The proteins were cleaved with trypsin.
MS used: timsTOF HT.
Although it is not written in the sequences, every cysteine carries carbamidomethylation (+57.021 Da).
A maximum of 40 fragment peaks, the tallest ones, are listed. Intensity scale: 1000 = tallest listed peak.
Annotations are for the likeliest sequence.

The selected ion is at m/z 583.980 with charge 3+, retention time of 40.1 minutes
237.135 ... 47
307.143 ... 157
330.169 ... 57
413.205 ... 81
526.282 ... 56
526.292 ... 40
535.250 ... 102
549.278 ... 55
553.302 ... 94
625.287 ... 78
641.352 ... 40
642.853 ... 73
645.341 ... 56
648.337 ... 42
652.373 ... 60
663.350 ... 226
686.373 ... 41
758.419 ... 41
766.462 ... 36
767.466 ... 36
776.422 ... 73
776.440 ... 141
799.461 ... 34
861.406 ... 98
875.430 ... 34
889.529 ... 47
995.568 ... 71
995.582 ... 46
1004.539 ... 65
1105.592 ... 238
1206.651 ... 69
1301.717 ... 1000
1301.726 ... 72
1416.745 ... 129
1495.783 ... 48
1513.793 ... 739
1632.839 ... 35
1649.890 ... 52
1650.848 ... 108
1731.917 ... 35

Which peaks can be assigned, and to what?
y2 +CK (307.143), y4 +ID (535.250), y5 +K (663.350), y6 +L (776.440), y7 +I (889.529), y8 +D (1004.539), y9 +T (1105.592), y9(2+) (553.302), y11 +PV (1301.717), y12 +N[Deamidated] (1416.745), y13 +P (1513.793), y14 +H (1650.848), b2 +VH (237.135), b6 (645.341), b8 +TD (861.406), y6-H2O (758.419), y11-NH3(2+) (642.853), y13-H2O (1495.783), y14-H2O (1632.839), internal-TDI (330.169), internal-N[Deamidated]PVT (413.205), internal-PN[Deamidated]PVTD (625.287)

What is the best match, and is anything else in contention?
VHPN[Deamidated]PVTDILKIDCK (0.98)

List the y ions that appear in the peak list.
y2, y4, y5, y6, y7, y8, y9, y11, y12, y13 and y14.

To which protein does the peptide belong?
T9SS C-terminal target domain-containing protein (D1632_11970, A0A3M7L6I6), residues 371 to 385.

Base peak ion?
m/z 1301.717 is assigned as y11, that is, the last 11 residues (PVTDILKIDCK), charge 1+.